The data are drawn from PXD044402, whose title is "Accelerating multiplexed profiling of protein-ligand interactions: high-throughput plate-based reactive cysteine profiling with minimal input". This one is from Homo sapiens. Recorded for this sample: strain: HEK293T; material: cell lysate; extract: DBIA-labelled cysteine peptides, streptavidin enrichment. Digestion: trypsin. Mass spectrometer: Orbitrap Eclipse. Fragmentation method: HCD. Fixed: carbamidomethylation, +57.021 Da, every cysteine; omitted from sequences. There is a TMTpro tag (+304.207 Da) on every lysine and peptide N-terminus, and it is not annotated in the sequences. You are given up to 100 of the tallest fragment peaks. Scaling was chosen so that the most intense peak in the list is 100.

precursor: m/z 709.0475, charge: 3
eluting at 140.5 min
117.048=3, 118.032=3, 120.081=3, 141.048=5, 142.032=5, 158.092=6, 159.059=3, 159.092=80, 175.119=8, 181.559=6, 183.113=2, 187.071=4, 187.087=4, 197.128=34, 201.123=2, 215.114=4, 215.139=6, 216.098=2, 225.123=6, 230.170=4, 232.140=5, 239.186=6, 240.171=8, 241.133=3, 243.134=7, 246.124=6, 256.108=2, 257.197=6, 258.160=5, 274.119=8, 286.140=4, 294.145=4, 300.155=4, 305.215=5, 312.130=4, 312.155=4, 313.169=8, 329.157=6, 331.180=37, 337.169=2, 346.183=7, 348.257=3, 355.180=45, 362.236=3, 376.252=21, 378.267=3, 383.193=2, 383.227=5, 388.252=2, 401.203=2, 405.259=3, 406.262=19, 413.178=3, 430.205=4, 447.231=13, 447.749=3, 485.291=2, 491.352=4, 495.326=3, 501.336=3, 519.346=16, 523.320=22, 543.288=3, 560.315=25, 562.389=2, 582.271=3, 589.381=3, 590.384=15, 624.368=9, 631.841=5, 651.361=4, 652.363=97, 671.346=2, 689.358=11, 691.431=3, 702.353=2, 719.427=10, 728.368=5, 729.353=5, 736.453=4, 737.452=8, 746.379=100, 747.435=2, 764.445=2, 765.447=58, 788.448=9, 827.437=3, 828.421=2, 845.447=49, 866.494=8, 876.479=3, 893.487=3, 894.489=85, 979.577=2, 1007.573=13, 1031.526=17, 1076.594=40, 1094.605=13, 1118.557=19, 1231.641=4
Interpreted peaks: y1 (175.119), y2 (232.140), y3 (346.183), y4 (447.231), y5 (560.315), y6 (689.358), y7 (746.379), y8 (845.447), y9 (1031.526), y10 (1118.557), y11 (1231.641), b1 (376.252), b2 (523.320), b3 (652.363), b4 (765.447), b5 (894.489), b6 (1007.573), b7 (1094.605), y1-NH3 (158.092), y2-NH3 (215.114), y3-NH3 (329.157), y4-NH3 (430.205), y5-NH3 (543.288), y6-H2O (671.346), y7-H2O (728.368), y7-NH3 (729.353), y8-H2O (827.437), y8-NH3 (828.421), b4-H2O (747.435), b5-H2O (876.479), b7-H2O (1076.594), a1 (348.257), a2 (495.326), a3 (624.368), a4 (737.452), a5 (866.494), a6 (979.577), int LS-H2O (183.113), int GE (187.071), int LT-H2O (197.128), int LS (201.123), int LT (215.139), int TN (216.098), int EL-H2O (225.123), int EL (243.134), int SW-CO (246.124), int SW-H2O (256.108), int SW (274.119), int VGE (286.140), int GEL (300.155), int GELT (401.203), imm(F) (120.081), imm(W) (159.092), intact tag (305.215)
Suggested sequence: AFELELSWVGELTNGR
Probability correct: 99%
PTMs: only the fixed ones
Chemical formula: C90[13C]7H150N22[15N]2O29
Precursor error: +1.4 ppm
Backbone bonds with an ion: 15 of 15
From protein: Proteasome subunit alpha type-3 (PSMA3, P25788)
Residues: 209-224
Measured neutral mass: 2124.121 Da
Residues the ladder does not order: none